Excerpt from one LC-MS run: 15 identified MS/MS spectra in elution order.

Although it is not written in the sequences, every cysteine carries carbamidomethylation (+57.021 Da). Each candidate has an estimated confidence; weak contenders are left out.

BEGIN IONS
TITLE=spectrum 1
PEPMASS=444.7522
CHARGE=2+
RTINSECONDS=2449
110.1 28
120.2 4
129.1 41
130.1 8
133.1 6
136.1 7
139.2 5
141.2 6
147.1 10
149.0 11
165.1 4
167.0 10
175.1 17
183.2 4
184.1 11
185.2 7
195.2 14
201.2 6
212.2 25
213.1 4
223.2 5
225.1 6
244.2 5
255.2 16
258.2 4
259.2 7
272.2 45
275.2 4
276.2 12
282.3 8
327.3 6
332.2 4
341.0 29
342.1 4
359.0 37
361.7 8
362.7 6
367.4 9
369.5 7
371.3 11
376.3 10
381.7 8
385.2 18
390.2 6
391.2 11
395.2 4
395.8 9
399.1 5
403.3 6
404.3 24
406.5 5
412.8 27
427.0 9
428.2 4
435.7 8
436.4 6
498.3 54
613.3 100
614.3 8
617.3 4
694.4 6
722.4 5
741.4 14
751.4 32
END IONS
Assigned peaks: y1+ at 175.1 | y2-NH3+ at 255.2 | b2-H2O+ at 258.2 | b2-NH3+ at 259.2 | y2+ at 272.2 | b2+ at 276.2 | y6++ at 371.3 | y3+ at 385.2 | b3+ at 391.2 | precursor-H2O++ at 435.7 | y4+ at 498.3 | y5+ at 613.3 | y5+ 13C at 614.3 | b5+ at 617.3 | y6+ at 741.4
Interpretation: M[+15.9949]KDLIPR - confident
PTMs: oxidation on M1; Elemental formula: C38H69N11O11S

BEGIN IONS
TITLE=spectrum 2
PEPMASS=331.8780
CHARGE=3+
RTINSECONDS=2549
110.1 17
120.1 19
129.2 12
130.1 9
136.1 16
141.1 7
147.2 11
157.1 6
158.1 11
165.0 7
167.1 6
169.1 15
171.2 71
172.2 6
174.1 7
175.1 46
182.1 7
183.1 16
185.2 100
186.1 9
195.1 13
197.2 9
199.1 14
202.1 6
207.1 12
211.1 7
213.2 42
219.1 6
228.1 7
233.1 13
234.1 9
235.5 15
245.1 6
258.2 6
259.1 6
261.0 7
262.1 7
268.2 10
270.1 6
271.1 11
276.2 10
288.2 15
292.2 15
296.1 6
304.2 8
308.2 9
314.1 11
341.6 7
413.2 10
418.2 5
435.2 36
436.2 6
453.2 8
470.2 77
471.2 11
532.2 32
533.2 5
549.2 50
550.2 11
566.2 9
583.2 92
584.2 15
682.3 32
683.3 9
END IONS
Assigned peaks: imm H at 110.1 | y1-NH3+ at 158.1 | a2+ at 171.2 | y1+ at 175.1 | b4-H2O++ at 197.2 | b2+ at 199.1 | y3++ at 207.1 | y4++ at 235.5 | y2-H2O+ at 258.2 | y2-NH3+ at 259.1 | y2+ at 276.2 | y5++ at 292.2 | y6++ at 341.6 | y3+ at 413.2 | y4-NH3+ at 453.2 | y4+ at 470.2 | y4+ 13C at 471.2 | y5-NH3+ at 566.2 | y5+ at 583.2 | y5+ 13C at 584.2 | y6+ at 682.3 | y6+ 13C at 683.3
Interpretation: VVLVIGHTR - confident
PTMs: none; Elemental formula: C45H80N14O11

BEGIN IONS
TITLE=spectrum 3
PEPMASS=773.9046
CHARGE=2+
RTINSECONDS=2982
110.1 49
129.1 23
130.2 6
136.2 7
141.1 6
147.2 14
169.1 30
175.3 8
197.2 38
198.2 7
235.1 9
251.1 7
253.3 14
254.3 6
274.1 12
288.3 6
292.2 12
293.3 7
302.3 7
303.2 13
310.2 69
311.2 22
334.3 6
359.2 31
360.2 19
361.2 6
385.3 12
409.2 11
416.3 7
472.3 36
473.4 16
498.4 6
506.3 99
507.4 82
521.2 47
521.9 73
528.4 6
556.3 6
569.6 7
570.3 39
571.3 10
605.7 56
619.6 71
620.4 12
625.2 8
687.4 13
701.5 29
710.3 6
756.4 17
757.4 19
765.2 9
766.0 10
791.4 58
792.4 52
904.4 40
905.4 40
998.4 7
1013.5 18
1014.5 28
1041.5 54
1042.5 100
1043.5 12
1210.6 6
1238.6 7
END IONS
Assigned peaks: imm H at 110.1 | y1-H2O+ at 129.1 | imm Y at 136.2 | y1+ at 147.2 | b2-NH3+ at 253.3 | y2-H2O+ at 292.2 | y2+ at 310.2 | b3+ at 385.3 | y3+ at 409.2 | y4+ at 506.3 | b8++ at 521.2 | y6+ at 756.4 | precursor-H2O++ at 765.2 | b6+ at 791.4 | b7+ at 904.4 | a8+ at 1013.5 | b8+ at 1041.5
Interpretation: LRDQYDLHPVYK - confident
PTMs: none; Elemental formula: C71H107N19O20

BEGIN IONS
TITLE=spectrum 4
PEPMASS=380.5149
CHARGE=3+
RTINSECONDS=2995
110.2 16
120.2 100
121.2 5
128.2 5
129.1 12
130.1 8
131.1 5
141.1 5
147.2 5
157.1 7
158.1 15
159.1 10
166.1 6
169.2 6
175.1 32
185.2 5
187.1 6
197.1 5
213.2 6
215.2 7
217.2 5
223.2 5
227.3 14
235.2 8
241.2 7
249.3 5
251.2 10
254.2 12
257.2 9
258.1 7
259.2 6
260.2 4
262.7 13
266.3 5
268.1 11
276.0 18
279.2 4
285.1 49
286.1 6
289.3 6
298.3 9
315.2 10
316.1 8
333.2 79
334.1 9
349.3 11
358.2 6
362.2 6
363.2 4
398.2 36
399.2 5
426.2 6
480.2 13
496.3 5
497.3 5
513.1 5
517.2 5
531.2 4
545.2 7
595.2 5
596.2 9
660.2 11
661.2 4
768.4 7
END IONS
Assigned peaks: imm H at 110.2 | imm F at 120.2 | y1-H2O+ at 157.1 | y1-NH3+ at 158.1 | y1+ at 175.1 | a2+ at 257.2 | b2+ at 285.1 | y5++ at 298.3 | y3-H2O+ at 315.2 | y3+ at 333.2 | b3+ at 398.2 | b3+ 13C at 399.2 | y4+ at 480.2 | b4+ at 545.2 | y5+ at 595.2 | b5+ at 660.2 | b5+ 13C at 661.2
Interpretation: FHLM[+15.9949]DFGTR - confident
PTMs: oxidation on M4; Elemental formula: C51H74N14O14S

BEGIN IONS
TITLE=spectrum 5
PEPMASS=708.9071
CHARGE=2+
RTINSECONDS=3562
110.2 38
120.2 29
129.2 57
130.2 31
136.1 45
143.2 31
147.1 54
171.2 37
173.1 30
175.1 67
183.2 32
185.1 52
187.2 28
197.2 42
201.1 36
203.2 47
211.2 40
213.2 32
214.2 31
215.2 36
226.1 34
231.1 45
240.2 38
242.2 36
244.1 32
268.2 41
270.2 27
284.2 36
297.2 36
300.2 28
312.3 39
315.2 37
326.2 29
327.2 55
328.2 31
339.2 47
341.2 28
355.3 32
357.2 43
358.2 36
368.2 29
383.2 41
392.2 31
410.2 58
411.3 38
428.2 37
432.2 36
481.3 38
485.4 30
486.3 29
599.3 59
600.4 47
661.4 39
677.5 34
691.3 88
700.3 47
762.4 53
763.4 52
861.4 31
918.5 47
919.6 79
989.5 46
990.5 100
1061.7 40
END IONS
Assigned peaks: b2+ at 143.2 | y1+ at 147.1 | y3-H2O+ at 327.2 | b4-H2O+ at 339.2 | b4+ at 357.2 | b5-H2O+ at 410.2 | b5+ at 428.2 | y4+ at 432.2 | b6-H2O+ at 481.3 | y7+ at 661.4 | y8+ at 762.4 | y9+ at 861.4 | y10+ at 918.5 | y11+ at 989.5
Interpretation: AALTAAGVTGTASVVK - confident
PTMs: none; Elemental formula: C61H109N17O21

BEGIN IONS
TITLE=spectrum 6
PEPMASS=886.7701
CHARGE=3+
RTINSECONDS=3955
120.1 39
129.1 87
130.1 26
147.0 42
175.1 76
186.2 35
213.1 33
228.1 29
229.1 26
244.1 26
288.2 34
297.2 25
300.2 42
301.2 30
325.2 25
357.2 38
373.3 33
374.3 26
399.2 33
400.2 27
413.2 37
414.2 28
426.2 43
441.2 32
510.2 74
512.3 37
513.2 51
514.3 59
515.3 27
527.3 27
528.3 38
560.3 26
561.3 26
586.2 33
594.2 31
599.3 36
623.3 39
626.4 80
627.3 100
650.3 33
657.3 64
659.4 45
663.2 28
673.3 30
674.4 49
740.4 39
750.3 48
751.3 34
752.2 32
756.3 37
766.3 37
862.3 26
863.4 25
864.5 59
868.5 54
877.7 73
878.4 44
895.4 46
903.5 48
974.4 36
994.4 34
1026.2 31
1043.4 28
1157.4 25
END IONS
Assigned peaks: imm F at 120.1 | y1+ at 175.1 | b4++ at 228.1 | b3+ at 357.2 | y5+ at 586.2 | y17+++ or b11-H2O++ at 650.3 | y6+ at 657.3 | b11++ at 659.4 | y7+ at 756.3 | b15++ at 878.4 | y8+ at 903.5 | y9+ or y17++ at 974.4
Interpretation: SLRPEQEEGKYFGYAFVAAPNER - confident
PTMs: none; Elemental formula: C120H176N32O37

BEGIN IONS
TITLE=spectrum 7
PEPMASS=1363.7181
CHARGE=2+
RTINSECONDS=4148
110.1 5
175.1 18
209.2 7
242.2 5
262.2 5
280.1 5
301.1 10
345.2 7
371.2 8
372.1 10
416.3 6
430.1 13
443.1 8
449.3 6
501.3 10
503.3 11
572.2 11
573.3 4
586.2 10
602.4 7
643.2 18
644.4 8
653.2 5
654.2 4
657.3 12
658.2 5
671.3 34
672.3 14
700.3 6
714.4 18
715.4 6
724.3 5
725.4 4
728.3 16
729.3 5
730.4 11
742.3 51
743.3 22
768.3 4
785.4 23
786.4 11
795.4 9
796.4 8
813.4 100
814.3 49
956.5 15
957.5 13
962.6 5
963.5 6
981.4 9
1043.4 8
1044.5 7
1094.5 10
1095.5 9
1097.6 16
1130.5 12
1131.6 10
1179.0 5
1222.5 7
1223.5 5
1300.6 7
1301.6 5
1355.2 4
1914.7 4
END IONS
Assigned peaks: imm H at 110.1 | y1+ at 175.1 | b2+ at 242.2 | y3+ at 345.2 | b3+ at 371.2 | y4+ at 416.3 | y5+ at 503.3 | y6+ at 602.4 | a5+ at 643.2 | b5-H2O+ at 653.2 | b5+ at 671.3 | b5+ 13C at 672.3 | a6+ at 714.4 | y7+ at 730.4 | b6+ at 742.3 | b6+ 13C at 743.3 | a7+ at 785.4 | b7-H2O+ at 795.4 | b7+ at 813.4 | b7+ 13C at 814.3 | y9+ at 956.5 | b9-H2O+ at 963.5 | b9+ at 981.4 | y10+ at 1043.4 | b10+ at 1094.5 | y11+ at 1130.5 | y11+ 13C at 1131.6 | b11+ at 1222.5 | b11+ 13C at 1223.5 | y13+ at 1300.6 | y13+ 13C at 1301.6
Interpretation: LKEYHAAPALQGFGISSPEQVSAAVR - confident
PTMs: none; Elemental formula: C122H192N34O37

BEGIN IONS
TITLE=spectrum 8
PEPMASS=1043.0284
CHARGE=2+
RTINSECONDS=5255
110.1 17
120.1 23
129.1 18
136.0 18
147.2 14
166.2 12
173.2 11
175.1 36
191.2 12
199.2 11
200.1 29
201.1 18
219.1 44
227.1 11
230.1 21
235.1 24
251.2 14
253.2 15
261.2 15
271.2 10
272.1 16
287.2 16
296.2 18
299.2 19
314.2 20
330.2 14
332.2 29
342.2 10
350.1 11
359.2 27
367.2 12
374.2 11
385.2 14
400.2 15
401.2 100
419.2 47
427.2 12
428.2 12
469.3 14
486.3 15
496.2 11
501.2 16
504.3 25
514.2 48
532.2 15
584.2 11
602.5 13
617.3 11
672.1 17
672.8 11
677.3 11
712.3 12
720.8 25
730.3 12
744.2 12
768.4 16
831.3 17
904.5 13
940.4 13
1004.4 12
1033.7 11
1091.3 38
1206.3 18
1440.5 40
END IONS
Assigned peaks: imm H at 110.1 | imm Y at 136.0 | y1+ at 175.1 | a2+ at 191.2 | b2+ at 219.1 | b3-H2O+ at 314.2 | b3+ at 332.2 | b4-H2O+ at 401.2 | b4+ at 419.2 | y3+ at 501.2 | a5+ at 504.3 | b5-H2O+ at 514.2 | b5+ at 532.2 | y11++ at 720.8 | y5+ at 744.2 | y7+ at 1004.4 | y8+ at 1091.3 | y11+ at 1440.5
Interpretation: FALSILPHDSFINEYYR - confident
PTMs: none; Elemental formula: C99H141N23O27

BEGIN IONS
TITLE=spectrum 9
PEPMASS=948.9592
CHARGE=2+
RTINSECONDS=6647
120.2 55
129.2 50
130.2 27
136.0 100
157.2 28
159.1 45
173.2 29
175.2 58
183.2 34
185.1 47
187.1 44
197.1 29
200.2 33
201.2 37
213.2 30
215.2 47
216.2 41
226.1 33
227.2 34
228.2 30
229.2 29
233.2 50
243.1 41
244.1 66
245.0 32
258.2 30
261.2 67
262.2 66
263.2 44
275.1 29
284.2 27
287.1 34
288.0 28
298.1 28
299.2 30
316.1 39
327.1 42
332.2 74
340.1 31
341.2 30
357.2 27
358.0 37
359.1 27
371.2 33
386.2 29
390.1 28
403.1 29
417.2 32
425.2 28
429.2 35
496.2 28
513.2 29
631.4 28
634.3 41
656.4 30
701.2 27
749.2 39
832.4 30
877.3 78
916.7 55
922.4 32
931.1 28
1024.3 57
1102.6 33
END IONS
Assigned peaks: imm W at 159.1 | y1+ at 175.2 | a2+ at 233.2 | b2-H2O+ at 243.1 | b2+ at 261.2 | y2+ at 262.2 | b3+ at 332.2 | y9++ at 513.2 | b6+ at 631.4 | y5+ at 634.3 | y6+ at 749.2 | y8+ at 877.3 | y9+ at 1024.3
Interpretation: FLAIADELFGADWADSR - confident
PTMs: none; Elemental formula: C87H125N21O27

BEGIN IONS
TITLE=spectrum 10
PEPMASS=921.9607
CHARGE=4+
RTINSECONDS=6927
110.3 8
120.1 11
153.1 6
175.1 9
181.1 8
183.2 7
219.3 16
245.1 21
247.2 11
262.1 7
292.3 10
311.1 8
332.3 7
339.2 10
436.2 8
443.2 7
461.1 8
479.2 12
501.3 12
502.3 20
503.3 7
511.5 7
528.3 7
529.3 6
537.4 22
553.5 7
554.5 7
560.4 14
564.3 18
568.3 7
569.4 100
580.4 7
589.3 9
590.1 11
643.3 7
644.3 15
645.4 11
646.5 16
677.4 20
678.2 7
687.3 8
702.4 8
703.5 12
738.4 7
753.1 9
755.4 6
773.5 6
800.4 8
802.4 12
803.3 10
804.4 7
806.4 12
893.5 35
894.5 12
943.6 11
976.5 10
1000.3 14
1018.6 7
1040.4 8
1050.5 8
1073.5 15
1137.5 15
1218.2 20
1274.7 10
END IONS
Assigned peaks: imm F at 120.1 | y1+ at 175.1 | b2+ at 247.2 | a3+ at 332.3 | y5++ at 339.2 | y3+ at 436.2 | y4+ at 564.3 | y9++ at 569.4 | b11++ at 580.4 | y16+++ at 646.5 | y5+ at 677.4 | y5+ 13C at 678.2 | b7-NH3+ at 738.4 | b7+ at 755.4 | y6+ at 806.4 | y7+ at 893.5 | y7+ 13C at 894.5 | b17++ at 943.6 | b18++ at 1000.3 | a10+ at 1018.6 | y8+ at 1040.4 | b19++ at 1050.5 | y9+ at 1137.5 | b22++ at 1218.2 | b23++ at 1274.7
Interpretation: FVLSNGHGSM[+15.9949]LIYSLLHLTGYDLPM[+15.9949]SELQNFR - confident
PTMs: oxidation on M10 and oxidation on M25; Elemental formula: C166H254N42O49S2

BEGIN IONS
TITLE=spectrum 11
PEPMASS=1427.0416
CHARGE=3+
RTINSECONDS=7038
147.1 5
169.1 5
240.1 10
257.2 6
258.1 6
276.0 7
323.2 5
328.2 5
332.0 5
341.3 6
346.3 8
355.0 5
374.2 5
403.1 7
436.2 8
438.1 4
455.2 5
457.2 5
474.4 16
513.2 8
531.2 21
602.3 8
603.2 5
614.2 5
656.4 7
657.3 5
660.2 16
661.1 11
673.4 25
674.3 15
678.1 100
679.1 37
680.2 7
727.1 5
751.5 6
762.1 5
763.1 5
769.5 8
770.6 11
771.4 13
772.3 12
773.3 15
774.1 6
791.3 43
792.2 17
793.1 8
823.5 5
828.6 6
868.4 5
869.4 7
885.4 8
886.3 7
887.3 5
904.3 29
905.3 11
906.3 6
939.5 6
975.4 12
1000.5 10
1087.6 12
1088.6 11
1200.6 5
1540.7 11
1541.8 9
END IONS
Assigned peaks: y1+ at 147.1 | y2-H2O+ at 257.2 | y2-NH3+ at 258.1 | y3+ at 346.3 | y4-NH3+ at 457.2 | y4+ at 474.4 | y5+ at 602.3 | y6+ at 673.4 | y6+ 13C at 674.3 | y15++ at 771.4 | y7+ at 772.3 | y8-NH3+ at 868.4 | y8+ at 885.4 | y27+++ at 939.5 | y9+ at 1000.5 | y10+ at 1087.6 | y11+ at 1200.6 | y15+ at 1540.7 | y15+ 13C at 1541.8
Interpretation: CGDAQM[+15.9949]LLAEEQTQLAHLNNTAVTIPAATLSDLVAQQAQK - probable
PTMs: oxidation on M6; Elemental formula: C180H300N52O64S2

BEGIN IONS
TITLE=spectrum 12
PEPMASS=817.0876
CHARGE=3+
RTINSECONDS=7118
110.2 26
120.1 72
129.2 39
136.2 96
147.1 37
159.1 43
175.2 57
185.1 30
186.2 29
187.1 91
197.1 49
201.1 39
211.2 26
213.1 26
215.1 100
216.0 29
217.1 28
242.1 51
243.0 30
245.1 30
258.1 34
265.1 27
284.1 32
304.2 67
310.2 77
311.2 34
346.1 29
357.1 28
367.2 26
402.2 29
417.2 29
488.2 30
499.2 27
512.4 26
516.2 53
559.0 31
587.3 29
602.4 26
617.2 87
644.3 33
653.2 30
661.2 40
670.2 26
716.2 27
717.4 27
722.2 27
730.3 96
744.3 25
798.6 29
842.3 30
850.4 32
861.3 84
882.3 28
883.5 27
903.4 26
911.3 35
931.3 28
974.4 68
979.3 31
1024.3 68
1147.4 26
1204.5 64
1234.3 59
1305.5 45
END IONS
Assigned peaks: imm H at 110.2 | imm Y at 136.2 | y1+ at 175.2 | y2+ at 304.2 | b3+ at 346.1 | y3-NH3+ at 402.2 | b4+ at 417.2 | y4-NH3+ at 499.2 | y4+ at 516.2 | y5+ at 617.2 | b6+ at 661.2 | y6+ at 730.3 | y7+ at 861.3 | b8+ at 911.3 | y8+ at 974.4 | b9+ at 1024.3
Interpretation: [-17.0265]-QAYAEDLHLPLLQLMLTPDER - confident
PTMs: cyclisation to pyroglutamate on the N-terminus; Elemental formula: C110H173N27O34S

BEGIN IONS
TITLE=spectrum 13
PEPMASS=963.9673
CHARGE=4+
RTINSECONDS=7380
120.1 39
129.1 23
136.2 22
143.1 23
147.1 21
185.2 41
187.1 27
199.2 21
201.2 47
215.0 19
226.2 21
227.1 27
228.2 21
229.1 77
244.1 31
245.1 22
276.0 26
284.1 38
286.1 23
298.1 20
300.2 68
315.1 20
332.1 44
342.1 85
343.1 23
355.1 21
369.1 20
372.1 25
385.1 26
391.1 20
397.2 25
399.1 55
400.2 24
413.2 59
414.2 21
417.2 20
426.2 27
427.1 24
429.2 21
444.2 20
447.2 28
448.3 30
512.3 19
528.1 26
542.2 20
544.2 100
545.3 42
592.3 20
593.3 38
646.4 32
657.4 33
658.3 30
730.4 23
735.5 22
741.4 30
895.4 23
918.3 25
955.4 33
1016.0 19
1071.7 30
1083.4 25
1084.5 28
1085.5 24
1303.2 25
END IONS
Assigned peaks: imm F at 120.1 | y1-H2O+ at 129.1 | imm Y at 136.2 | y1+ at 147.1 | a2+ at 201.2 | b2+ at 229.1 | y3-NH3+ at 315.1 | y3+ at 332.1 | b3+ at 342.1 | b8++ or a4+ at 385.1 | b4+ at 413.2 | b4+ 13C at 414.2 | y4-H2O+ at 429.2 | y4+ at 447.2 | y8++ at 448.3 | b5+ at 512.3 | y5+ at 544.2 | y5+ 13C at 545.3 | y6+ at 657.4 | y8+ at 895.4 | b10+ at 955.4 | y28+++ at 1071.7 | b11-H2O+ at 1084.5 | b11-H2O+ 13C at 1085.5
Interpretation: IDIAVEGADAFFPEIDRDVFQVDYTMTHLPDGQK - probable
PTMs: none; Elemental formula: C173H258N42O56S

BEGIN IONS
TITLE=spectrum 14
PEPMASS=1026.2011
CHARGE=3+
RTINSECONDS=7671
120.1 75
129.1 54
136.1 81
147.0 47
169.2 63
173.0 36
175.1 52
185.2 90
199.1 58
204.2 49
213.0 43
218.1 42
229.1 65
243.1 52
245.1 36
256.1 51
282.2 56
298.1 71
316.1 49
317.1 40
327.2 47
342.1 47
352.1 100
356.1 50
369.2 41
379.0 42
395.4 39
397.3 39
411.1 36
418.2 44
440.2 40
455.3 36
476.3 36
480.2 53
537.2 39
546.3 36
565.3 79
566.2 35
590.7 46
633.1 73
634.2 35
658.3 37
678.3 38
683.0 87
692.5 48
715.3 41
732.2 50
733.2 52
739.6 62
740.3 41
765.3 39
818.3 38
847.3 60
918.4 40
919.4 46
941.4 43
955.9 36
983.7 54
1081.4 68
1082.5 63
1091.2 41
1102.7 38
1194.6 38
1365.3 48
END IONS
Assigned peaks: imm Y at 136.1 | y1+ at 175.1 | y2-H2O+ at 256.1 | b3+ at 352.1 | y4+ at 418.2 | y5+ at 546.3 | y6+ at 633.1 | y6+ 13C at 634.2 | y7+ at 732.2 | b7+ at 733.2 | y8+ at 847.3 | y9+ at 918.4 | y10+ at 1081.4 | y11+ at 1194.6
Interpretation: GYMIGPNGAVNLQIIVNQLYADVSQGSVR - probable
PTMs: none; Elemental formula: C135H218N38O42S

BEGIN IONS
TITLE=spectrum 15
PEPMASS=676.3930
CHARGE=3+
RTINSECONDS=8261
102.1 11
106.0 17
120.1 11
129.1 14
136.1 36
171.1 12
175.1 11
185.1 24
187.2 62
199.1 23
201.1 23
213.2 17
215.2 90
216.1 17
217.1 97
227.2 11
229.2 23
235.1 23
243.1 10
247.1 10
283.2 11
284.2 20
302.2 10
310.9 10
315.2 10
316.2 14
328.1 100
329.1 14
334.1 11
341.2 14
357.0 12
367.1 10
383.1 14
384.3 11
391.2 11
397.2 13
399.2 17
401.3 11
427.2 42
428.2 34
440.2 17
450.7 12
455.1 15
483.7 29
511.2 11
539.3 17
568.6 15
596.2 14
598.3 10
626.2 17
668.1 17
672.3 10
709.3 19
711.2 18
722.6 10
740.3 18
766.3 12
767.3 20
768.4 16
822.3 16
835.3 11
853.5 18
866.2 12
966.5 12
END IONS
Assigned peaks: y1+ at 106.0 | a2+ at 187.2 | b2+ at 215.2 | y2-H2O+ at 217.1 | y2+ at 235.1 | b3+ at 328.1 | y3+ at 334.1 | a4+ at 399.2 | b4+ at 427.2 | b10++ at 483.7 | b8+ at 767.3
Interpretation: TLLVPSVGVVSNILSTIVES - probable
PTMs: none; Elemental formula: C91H159N21O30

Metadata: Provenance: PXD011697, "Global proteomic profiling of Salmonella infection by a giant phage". Species of origin: Salmonella phage SPN3US. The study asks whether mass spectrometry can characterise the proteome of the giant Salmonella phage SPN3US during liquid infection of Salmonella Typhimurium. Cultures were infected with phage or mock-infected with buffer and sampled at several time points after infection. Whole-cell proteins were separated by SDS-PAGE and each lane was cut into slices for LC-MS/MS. The sample: material: cells; medium: M9CA medium with glucose. Digestion enzyme: trypsin. The mass spectrometer was Orbitrap Fusion Lumos. MS2 resolution: low (0.5 m/z tolerance).